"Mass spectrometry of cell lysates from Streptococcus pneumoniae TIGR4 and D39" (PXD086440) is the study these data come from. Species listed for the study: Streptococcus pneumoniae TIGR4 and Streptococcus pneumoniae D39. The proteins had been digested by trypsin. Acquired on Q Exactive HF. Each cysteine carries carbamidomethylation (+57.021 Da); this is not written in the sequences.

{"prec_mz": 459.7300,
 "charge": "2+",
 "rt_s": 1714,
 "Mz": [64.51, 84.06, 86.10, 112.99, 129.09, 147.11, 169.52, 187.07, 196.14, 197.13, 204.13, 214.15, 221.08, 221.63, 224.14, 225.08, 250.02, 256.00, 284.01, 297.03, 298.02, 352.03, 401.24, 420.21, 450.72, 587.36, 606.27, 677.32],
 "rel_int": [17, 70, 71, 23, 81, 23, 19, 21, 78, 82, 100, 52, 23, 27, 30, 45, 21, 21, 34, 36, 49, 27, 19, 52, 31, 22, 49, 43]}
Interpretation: QLAGESEGK
P(correct): 0.99
Modifications: none; Formula: C37H63N11O16; Monoisotopic mass: 917.4454 Da; Share of listed intensity explained: 35%; Backbone bonds with an ion: 4 of 8; Precursor neutral mass: 917.445 Da; Residues whose order the peaks leave open: Q1-A3, G4-E5, S6-E7
Ion assignments: {"y2": 204.13, "imm(L/I)": 86.10, "a2": 214.15, "y4": 420.21, "y6": 606.27, "prec-H2O++": 450.72, "b2-H2O": 224.14, "y1": 147.11}